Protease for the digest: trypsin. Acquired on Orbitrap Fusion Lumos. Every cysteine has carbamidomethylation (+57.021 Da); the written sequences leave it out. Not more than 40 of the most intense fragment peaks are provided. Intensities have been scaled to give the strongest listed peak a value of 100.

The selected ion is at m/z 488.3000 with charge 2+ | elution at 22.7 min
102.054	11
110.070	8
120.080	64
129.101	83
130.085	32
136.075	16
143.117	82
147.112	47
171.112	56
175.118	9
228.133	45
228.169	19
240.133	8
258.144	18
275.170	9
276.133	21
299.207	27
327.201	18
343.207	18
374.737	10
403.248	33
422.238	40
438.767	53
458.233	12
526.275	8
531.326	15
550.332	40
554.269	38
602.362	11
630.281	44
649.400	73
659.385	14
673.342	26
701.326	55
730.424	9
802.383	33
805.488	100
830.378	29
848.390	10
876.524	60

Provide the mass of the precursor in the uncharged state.
974.585 Da, calculated as (m/z − 1.00728) × 2.

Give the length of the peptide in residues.
The peptide has 9 residues.

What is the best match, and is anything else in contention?
#1 VAGVVKFQK (confident)

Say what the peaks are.
805.488 is y7+, 129.101 is y1-H2O+, 143.117 is a2+, 649.400 is y5+, 120.080 is F immonium, 876.524 is y8+, 171.112 is b2+, 438.767 is y8++, 147.112 is y1+, 228.133 is b3+, 550.332 is y4+, 422.238 is y3+, 403.248 is y7++, 130.085 is y1-NH3+, 299.207 is a4+, 276.133 is internal-FQ, 228.169 is internal-VK, 327.201 is b4+, 258.144 is y2-NH3+, 374.737 is y6++, 275.170 is y2+

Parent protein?
Large ribosomal subunit protein bL27 (rpmA, A5FJP6), residues 63 to 71.

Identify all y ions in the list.
y1, y2, y3, y4, y5, y6, y7 and y8.

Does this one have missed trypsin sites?
After K6; 1 in total.

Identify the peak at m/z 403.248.
The peak at m/z 403.248 is the ion y7++, which here means the last 7 residues (GVVKFQK), charge 2+.